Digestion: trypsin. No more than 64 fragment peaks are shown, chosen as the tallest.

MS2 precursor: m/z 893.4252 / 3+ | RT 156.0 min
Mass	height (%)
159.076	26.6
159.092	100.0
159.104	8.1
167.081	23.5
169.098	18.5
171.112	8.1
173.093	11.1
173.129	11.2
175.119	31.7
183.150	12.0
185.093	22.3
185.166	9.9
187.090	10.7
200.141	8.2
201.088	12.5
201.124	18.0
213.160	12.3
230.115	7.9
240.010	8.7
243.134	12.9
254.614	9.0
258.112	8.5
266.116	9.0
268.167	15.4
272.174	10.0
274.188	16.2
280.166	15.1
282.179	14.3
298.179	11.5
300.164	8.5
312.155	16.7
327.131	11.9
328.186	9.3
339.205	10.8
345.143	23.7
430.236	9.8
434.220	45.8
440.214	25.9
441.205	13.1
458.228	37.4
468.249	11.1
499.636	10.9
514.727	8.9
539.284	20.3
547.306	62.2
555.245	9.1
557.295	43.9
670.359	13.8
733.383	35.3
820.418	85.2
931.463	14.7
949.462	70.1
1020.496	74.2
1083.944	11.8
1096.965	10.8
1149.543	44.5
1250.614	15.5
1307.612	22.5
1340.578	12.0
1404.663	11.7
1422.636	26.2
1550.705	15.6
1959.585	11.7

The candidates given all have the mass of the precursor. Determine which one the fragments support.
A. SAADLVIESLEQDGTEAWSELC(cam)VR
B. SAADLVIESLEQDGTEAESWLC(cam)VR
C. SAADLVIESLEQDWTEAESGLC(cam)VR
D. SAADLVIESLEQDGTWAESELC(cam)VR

Answer: B

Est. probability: 99%
Matched peaks:
ion	m/z
W immonium	159.092
y6	820.418
y8	1020.496
y7	949.462
y4	547.306
y3	434.220
y9	1149.543
b6	557.295
b5	458.228
y5	733.383
y1	175.119
b2	159.076
y12	1422.636
b5-H2O	440.214
b4	345.143
y11	1307.612
b6-H2O	539.284
internal-SL	201.124
y2	274.188
y13	1550.705
internal-IE	243.134
internal-EA	201.088
internal-LV	213.160
b4-H2O	327.131
internal-SL-CO	173.129
internal-EA-CO	173.093
internal-LV-CO	185.166
internal-DLV	328.186
internal-EQ	258.112
b3	230.115